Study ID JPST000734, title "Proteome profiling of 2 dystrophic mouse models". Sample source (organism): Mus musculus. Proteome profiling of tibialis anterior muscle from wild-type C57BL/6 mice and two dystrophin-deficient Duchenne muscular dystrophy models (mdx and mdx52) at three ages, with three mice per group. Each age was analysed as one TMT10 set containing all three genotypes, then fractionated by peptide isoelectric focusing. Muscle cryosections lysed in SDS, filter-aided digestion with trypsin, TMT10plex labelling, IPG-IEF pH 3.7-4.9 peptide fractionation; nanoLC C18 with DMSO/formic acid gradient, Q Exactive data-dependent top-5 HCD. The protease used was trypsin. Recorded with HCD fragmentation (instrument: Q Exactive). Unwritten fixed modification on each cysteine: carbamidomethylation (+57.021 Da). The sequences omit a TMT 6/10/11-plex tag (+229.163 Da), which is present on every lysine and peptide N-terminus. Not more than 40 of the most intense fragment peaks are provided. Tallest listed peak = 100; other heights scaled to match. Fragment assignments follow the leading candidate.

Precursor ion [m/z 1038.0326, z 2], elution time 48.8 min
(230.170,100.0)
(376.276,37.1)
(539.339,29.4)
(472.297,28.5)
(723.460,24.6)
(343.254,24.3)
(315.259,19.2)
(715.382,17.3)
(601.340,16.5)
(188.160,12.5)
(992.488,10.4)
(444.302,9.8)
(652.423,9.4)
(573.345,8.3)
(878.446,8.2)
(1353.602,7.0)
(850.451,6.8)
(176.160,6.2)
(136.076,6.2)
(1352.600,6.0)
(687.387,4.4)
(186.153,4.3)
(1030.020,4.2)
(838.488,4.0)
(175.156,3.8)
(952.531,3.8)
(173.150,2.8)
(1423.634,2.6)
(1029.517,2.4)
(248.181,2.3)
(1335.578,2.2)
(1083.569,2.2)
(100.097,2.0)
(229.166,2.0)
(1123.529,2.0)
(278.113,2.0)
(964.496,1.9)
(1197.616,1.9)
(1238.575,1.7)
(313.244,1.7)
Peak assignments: y1 +K 376.276, y2 +Y 539.339, y3 +L 652.423, y4 +A 723.460, y5 +D 838.488, y6 +N 952.531, y7 +M 1083.569, y8 +N 1197.616, b1 +L 343.254, b2 +E 472.297, b3 +E 601.340, b4 +N 715.382, b5 +Y 878.446, b6 +N 992.488, b7 +M 1123.529, b9 +ND 1352.600, b10 +A 1423.634, b9-NH3 1335.578, a1 315.259, a2 444.302, a3 573.345, a4 687.387, a5 850.451, a6 964.496, parent-NH3++ 1029.517, int(NY) 278.113, immonium Y 136.076, cleaved tag 230.170, parent-NH3++ isotope 1030.020, b9 isotope 1353.602
Best candidate: LEENYNMNDALYK (high, 99%)
Modified residues: only the fixed ones | Calculated mass: 2074.0447 Da | Mass error: +2.9 ppm | Intensity explained: 91% | Backbone bonds with an ion: 12 of 12 | Neutral mass: 2074.051 Da | Order taken from the database: none